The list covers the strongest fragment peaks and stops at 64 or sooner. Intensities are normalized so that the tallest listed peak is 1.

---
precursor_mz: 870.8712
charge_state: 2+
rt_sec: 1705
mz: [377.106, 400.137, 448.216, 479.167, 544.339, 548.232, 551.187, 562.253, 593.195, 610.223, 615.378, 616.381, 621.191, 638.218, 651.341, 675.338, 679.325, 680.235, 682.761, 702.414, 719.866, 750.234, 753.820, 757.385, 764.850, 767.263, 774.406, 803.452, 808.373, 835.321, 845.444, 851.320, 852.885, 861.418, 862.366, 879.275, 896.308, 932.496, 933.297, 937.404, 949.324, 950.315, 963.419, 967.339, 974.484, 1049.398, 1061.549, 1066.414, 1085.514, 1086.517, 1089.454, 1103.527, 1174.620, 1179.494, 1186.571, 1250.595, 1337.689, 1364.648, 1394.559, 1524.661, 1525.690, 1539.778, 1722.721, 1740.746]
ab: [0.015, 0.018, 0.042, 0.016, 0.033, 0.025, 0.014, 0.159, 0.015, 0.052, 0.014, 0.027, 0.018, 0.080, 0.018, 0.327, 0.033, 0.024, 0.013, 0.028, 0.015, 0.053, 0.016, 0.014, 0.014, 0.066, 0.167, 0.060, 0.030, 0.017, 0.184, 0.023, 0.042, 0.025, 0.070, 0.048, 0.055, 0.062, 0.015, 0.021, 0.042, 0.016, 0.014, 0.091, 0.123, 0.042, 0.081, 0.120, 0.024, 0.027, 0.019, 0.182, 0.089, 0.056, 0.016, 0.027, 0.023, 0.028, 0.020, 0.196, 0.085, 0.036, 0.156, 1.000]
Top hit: SEC(+57.02)NFEEAVLNTDGR, 0.99
Modifications: carbamidomethylation on C3 | Elemental formula: C70H109N21O29S | Calculated mass: 1739.7421 Da | Error: -8.2 ppm | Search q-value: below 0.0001 | Residues whose order the peaks leave open: S1-E2, T12-R15
Peaks accounted for: 448.216 y4 | 562.253 y5 | 675.338 y6 | 774.406 y7 | 845.444 y8 | 974.484 y9 | 1103.527 y10 | 1250.595 y11 | 1364.648 y12 | 1524.661 y13 | 377.106 b3 | 638.218 b5 | 767.263 b6 | 896.308 b7 | 967.339 b8 | 1066.414 b9 | 1179.494 b10 | 757.385 y7-17 | 1085.514 y10-18 | 621.191 b5-17 | 750.234 b6-17 | 879.275 b7-17 | 949.324 b8-18 | 950.315 b8-17 | 1049.398 b9-17 | 610.223 a5 | 862.366 p-17^2 | 1740.746 p | 551.187 int EC(+57.02)NF | 1086.517 y10-18 13C
Likely interfering peptide: AETTYLEETSAGNIIK/2 at m/z 870.44, with 544.339 y5 | 615.378 y6 | 679.325 b6 | 702.414 y7 | 808.373 b7 | 932.496 y9 | 937.404 b8 | 1061.549 y10 | 1174.620 y11 | 1337.689 y12 | 1539.778 y14

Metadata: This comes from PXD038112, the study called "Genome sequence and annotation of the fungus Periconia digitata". Source species: Periconia digitata. Recorded for this sample: strain: Y3 (CNCM I-4278); material: mycelium. For digestion, trypsin was used. What were the spectra measured on? timsTOF Pro.